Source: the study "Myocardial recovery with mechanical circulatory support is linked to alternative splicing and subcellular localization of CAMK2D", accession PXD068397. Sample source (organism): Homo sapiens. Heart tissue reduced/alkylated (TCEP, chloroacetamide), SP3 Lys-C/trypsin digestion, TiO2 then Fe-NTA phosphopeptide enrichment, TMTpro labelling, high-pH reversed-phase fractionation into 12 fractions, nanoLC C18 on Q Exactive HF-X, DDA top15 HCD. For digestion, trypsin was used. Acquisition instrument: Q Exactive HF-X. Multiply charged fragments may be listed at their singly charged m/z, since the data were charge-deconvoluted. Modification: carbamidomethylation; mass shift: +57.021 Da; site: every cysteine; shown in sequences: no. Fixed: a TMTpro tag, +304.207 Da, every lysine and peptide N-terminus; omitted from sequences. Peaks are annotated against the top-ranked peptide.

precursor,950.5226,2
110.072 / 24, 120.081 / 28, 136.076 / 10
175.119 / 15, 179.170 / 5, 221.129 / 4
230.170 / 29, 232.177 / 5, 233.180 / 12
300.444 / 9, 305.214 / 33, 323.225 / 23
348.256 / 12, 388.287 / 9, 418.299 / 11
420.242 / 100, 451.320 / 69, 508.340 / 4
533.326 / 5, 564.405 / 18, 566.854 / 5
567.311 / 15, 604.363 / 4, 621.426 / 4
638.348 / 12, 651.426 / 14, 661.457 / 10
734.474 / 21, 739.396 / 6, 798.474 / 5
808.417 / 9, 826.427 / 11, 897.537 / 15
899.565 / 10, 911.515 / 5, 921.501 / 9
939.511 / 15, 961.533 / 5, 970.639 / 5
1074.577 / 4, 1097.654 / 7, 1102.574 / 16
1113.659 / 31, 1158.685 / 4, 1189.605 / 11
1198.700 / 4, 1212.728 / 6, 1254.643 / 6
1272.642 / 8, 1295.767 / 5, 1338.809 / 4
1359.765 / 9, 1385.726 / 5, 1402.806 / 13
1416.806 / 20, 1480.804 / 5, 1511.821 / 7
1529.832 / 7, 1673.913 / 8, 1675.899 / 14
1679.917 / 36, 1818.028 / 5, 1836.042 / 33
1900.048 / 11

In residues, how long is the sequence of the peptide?
Its length is 11 residues.

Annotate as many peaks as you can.
451.320 -> y1 +K, 564.405 -> y2 +I, 798.474 -> y4 +SM[Oxidation], 961.533 -> y5 +Y, 1480.804 -> y10, 420.242 -> b1 +N[Deamidated], 567.311 -> b2 +F, 638.348 -> b3 +A, 739.396 -> b4 +T, 826.427 -> b5 +S, 939.511 -> b6 +L, 1102.574 -> b7 +Y, 1189.605 -> b8 +S, 734.474 -> y4-CH4SO, 897.537 -> y5-CH4SO, 1097.654 -> y7-CH4SO, 1198.700 -> y8-CH4SO, 1416.806 -> y10-CH4SO, 808.417 -> b5-H2O, 921.501 -> b6-H2O, 1272.642 -> b9-CH4SO, 1385.726 -> b10-CH4SO, 911.515 -> a6, 1074.577 -> a7, 1900.048 -> prec, 120.081 -> immonium F, 136.076 -> immonium Y, 305.214 -> tag ion

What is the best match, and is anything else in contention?
N[Deamidated]FATSLYSM[Oxidation]IK 99%